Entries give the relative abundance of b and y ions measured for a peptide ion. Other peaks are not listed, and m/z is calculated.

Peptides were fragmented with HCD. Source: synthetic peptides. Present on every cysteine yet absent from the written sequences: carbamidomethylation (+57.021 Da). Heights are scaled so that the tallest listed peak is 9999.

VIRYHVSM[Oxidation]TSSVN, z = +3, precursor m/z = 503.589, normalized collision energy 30
133.061; I=9999 y1+
552.287; I=2534 b9++
768.452; I=1575 b6+
639.319; I=1461 b11++
595.803; I=1220 b10++
501.763; I=1133 b8++
669.383; I=809 b5+
428.245; I=627 b7++
232.129; I=480 y2+
855.484; I=470 b7+
369.261; I=412 b3+
688.853; I=228 b12++

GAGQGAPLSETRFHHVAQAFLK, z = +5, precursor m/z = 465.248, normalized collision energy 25
627.676; I=9999 y16+++
557.630; I=1866 y14+++
371.167; I=1636 b5+
595.325; I=1286 y15+++
835.942; I=1113 y14++
186.087; I=905 b3+
457.266; I=807 y8++
670.362; I=756 y18+++
677.398; I=701 y6+
892.484; I=514 y15++
147.113; I=492 y1+
314.146; I=462 b4+
129.066; I=425 b2+
485.605; I=417 y12+++
776.466; I=405 y7+
442.204; I=247 b6+
260.197; I=218 y2+
727.904; I=183 y12++
606.361; I=165 y5+
792.426; I=161 y13++
651.355; I=109 y17+++
478.302; I=94 y4+
639.322; I=84 b19+++
652.341; I=73 b8+
407.265; I=65 y3+
528.620; I=63 y13+++
913.525; I=57 y8+
525.796; I=42 y9++

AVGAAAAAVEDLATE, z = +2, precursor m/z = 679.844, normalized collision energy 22
249.108; I=9999 y2+
148.060; I=2920 y1+
583.320; I=2539 b8+
512.283; I=2502 b7+
1110.579; I=2259 b13+
441.246; I=1863 b6+
1039.542; I=1830 b12+
682.388; I=1798 b9+
370.208; I=1460 b5+
926.458; I=1450 b11+
320.145; I=1335 y3+
677.299; I=1258 y6+
299.171; I=1246 b4+
171.113; I=892 b2+
776.367; I=797 y7+
811.431; I=674 b10+
228.134; I=668 b3+
847.404; I=557 y8+
548.256; I=400 y5+
1211.627; I=347 b14+
918.441; I=312 y9+
433.229; I=262 y4+
989.479; I=221 y10+
1060.516; I=195 y11+
1188.574; I=133 y13+

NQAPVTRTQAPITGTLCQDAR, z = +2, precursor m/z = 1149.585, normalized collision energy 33
246.156; I=9999 y2+
1231.610; I=2182 y11+
243.109; I=1620 b2+
175.119; I=1598 y1+
1067.559; I=1210 b10+
1531.753; I=1070 y14+
993.015; I=947 y18++
1302.647; I=939 y12+
1277.696; I=834 b12+
920.425; I=778 y8+
314.146; I=749 b3+
1028.534; I=565 y19++
1378.744; I=550 b13+
996.522; I=512 b9+
767.416; I=487 b7+
1021.473; I=446 y9+

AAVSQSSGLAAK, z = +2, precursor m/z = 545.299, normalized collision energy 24
848.447; I=9999 y9+
633.357; I=4614 y7+
242.150; I=4157 b3+
474.261; I=3955 y10++
143.081; I=3703 b2+
147.113; I=3603 y1+
761.415; I=2900 y8+
509.780; I=2048 y11++
457.241; I=1866 b5+
329.182; I=1759 b4+
947.516; I=1603 y10+
544.273; I=1321 b6+
218.150; I=1268 y2+

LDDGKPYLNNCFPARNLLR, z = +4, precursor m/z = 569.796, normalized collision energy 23
683.355; I=9999 y17+++
721.697; I=9706 y18+++
229.118; I=2461 b2+
874.457; I=2186 y14++
687.857; I=1606 y11++
645.012; I=1294 y16+++
630.835; I=1184 y10++
573.814; I=914 y9++
493.798; I=588 y8++
583.307; I=512 y14+++
344.145; I=323 b3+
789.378; I=296 b7+
420.264; I=292 y7++
451.735; I=230 b8++
458.907; I=217 y11+++
902.462; I=193 b8+
744.399; I=170 y12++
508.756; I=157 b9++
626.005; I=143 y15+++
825.930; I=112 y13++
529.262; I=94 b5+
420.893; I=87 y10+++
395.193; I=87 b7++
496.602; I=75 y12+++
175.119; I=70 y1+
1016.505; I=68 b9+
645.793; I=52 b11++
382.878; I=48 y9+++
401.167; I=33 b4+

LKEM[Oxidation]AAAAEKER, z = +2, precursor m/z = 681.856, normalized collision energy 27
561.266; I=9999 y10++
1121.526; I=6938 y10+
625.314; I=6694 y11++
774.410; I=5527 y7+
992.483; I=4394 y9+
703.373; I=4204 y6+
242.186; I=4008 b2+
632.336; I=3681 y5+
845.448; I=3532 y8+
371.229; I=2096 b3+
175.119; I=2040 y1+